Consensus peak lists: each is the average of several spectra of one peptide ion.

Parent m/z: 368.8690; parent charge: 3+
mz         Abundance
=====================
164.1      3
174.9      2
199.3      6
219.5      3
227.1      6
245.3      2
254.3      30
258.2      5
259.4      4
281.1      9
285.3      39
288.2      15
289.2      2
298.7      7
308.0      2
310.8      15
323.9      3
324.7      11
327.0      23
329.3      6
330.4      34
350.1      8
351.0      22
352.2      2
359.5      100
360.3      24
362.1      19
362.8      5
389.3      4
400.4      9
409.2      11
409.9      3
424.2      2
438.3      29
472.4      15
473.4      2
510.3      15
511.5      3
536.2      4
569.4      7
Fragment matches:
m/z 288.2: y2
m/z 472.4: y4
m/z 569.4: y5
m/z 285.3: y5^2+
m/z 424.2: y7^2+
m/z 258.2: b2
m/z 536.2: b4
m/z 409.2: b7^2+
m/z 438.3: b4-H3PO4
m/z 324.7: b6-H3PO4^2+
m/z 400.4: b7-H2O^2+
m/z 473.4: y4 isotope
Proposed sequence: RTPT[Phospho]PLALR
Probability correct: 0.85
Alternatives: RT[Phospho]PTPLALR - 0.15
The doubt is over which residue is modified.
PTMs: phosphorylation on T4; Theoretical neutral mass: 1103.5852 Da; Matched intensity: 29%; Backbone bonds with an ion: 4 of 8; Order not shown by the fragments: R1-T2, P3-T4, L6-A7, L8-R9

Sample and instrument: The sample was taken from Plasmodium falciparum. Fragmentation was carried out by CID. MS2 resolution: low (0.5 m/z tolerance).